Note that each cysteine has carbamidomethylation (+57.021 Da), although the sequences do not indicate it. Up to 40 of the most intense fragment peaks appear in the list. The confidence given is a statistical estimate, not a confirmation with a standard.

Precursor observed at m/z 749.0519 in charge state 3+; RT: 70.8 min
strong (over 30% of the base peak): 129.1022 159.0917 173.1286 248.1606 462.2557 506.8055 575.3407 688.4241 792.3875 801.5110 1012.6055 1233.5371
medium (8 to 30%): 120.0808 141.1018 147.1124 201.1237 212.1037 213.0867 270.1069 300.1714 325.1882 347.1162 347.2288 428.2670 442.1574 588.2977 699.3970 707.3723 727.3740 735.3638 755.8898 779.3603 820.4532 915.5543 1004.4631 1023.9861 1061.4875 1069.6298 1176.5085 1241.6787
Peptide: KIWCFGPDGN(deam)GPNLLIDVTK (99%)
Modified residues: deamidation on N10 | Molecular formula: C102H157N25O30S | Theoretical neutral mass: 2244.1249 Da | Precursor mass error: +4.0 ppm | Intensity explained: 95% | Order taken from the database: K1-W3, P7-D8
Assignments:
mz,ion
688.4241,y6
129.1022,y1-H2O
575.3407,y5
506.8055,y9++
462.2557,y4
801.5110,y7
248.1606,y2
1012.6055,y9
173.1286,VT-CO internal
159.0917,imm(W)
1233.5371,b11
792.3875,b6
915.5543,y8
120.0808,imm(F)
147.1124,y1
212.1037,PN internal
735.3638,b5
428.2670,b3
1004.4631,b8
588.2977,b4
1069.6298,y10
727.3740,y14++
755.8898,y15++
347.1162,WC internal
1061.4875,b9
1176.5085,b10
347.2288,y3
300.1714,IW internal
201.1237,VT internal
779.3603,b14++
270.1069,GPD internal
213.0867,PD internal
325.1882,PNL internal
707.3723,a5
442.1574,PDGN(deam)G internal
1241.6787,y12

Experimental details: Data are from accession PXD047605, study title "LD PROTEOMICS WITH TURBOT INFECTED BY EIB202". The biological source of the sample is Scophthalmus maximus. Sample conditions: material: liver lipid droplets; time: 48 hours post-injection; treatment: PBS injection (control). The protease used was trypsin. Acquisition: HCD on Q Exactive HF.